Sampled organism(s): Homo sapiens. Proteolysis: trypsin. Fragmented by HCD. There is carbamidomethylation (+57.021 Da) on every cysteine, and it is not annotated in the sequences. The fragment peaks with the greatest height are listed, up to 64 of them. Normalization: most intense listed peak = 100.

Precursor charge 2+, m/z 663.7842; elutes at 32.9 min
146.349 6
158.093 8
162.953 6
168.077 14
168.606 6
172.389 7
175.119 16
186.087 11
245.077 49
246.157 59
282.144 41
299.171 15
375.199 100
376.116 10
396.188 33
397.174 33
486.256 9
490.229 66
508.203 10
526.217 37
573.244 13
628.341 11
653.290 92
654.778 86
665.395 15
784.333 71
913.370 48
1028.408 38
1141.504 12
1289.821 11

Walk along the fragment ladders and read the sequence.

The neutral mass of the precursor (m/z 663.7842, 2+) is 1325.554 Da.

Start at 19.018 (water plus a proton) and follow the y series from the C-terminus:
y1 175.119: +156.101 = R
y2 246.157: +71.038 = A
y3 375.199: +129.042 = E
y4 490.229: +115.030 = tentatively D
y5 653.290: +163.061 = Y
y6 784.333: +131.043 = M
y7 913.370: +129.037 = E
y8 1028.408: +115.038 = D
End of the y ladder to MH+: 298.15 = an unresolved gap

Here is the b series, read from the N-terminus and starting from a proton (1.007):
b2 186.087: +185.080 = maybe A + N, or G + Q; order not shown
b3 299.171: +113.084 = L/I

Partial sequence: <185.080>LDEMY<115.030>EAR. L is written for L/I.

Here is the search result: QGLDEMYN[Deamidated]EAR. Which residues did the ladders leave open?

QG accounts for the 185.080 gap (calc. 185.080).
N[Deamidated] accounts for the 115.030 gap (calc. 115.027).
Its calculated mass is 1325.556 Da, and the precursor gives 1325.554.

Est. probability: 0.99
Peak annotations: 375.199 y3; 653.290 y5; 654.778 precursor-H2O(2+); 784.333 y6; 490.229 y4; 246.157 y2; 245.077 internal DE; 913.370 y7; 282.144 b3-NH3; 1028.408 y8; 526.217 b5-NH3; 397.174 b4-NH3; 396.188 b4-H2O; 175.119 y1; 299.171 b3; 168.077 b2-H2O; 186.087 b2; 376.116 internal DEM; 158.093 a2